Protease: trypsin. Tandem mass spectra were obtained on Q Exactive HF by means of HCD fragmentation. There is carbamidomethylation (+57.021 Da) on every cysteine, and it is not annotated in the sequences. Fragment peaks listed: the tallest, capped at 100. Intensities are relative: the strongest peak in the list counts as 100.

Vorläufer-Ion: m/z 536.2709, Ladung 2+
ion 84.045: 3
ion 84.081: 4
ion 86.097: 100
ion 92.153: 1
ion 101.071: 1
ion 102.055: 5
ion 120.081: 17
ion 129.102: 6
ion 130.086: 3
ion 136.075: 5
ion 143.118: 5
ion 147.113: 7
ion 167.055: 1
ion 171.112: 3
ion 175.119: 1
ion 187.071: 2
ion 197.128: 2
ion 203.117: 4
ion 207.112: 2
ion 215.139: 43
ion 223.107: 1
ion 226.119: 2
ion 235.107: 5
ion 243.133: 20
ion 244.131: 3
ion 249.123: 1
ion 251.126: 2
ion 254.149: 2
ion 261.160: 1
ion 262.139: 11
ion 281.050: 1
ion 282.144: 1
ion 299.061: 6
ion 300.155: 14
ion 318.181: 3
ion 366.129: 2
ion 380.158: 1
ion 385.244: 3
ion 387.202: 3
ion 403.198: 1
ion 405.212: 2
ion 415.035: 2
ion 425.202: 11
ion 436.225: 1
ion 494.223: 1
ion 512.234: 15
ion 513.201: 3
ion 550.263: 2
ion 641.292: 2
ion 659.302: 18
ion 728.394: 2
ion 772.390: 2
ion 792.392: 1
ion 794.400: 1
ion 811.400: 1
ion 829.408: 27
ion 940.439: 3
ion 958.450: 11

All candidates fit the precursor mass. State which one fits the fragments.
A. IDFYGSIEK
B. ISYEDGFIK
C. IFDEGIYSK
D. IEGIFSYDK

Answer D: IEGIFSYDK. b and y ions matched in the spectrum: 2 for A, 2 for B, 3 for C and 10 for D.

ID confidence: high
Peak identities:
- y(1), 147.113
- y(2), 262.139
- y(3), 425.202
- y(4), 512.234
- y(5), 659.302
- y(6), 772.390
- y(7), 829.408
- y(8), 958.450
- b(2), 243.133
- b(3), 300.155
- y(1)-H2O, 129.102
- y(1)-NH3, 130.086
- y(2)-H2O, 244.131
- y(4)-H2O, 494.223
- y(5)-H2O, 641.292
- y(7)-H2O, 811.400
- y(8)-H2O, 940.439
- b(3)-H2O, 282.144
- b(7)-H2O, 792.392
- a(2), 215.139
- internal-GI-CO, 143.118
- internal-GI, 171.112
- internal-EG, 187.071
- internal-FS-CO, 207.112
- internal-FS, 235.107
- internal-IF, 261.160
- internal-GIF, 318.181
- internal-SYD, 366.129
- internal-GIFS, 405.212
- internal-FSYD, 513.201
- Imm-E-H2O, 84.045
- Imm-K-NH3, 84.081
- Imm-L/I, 86.097
- Imm-E, 102.055
- Imm-F, 120.081
- Imm-Y, 136.075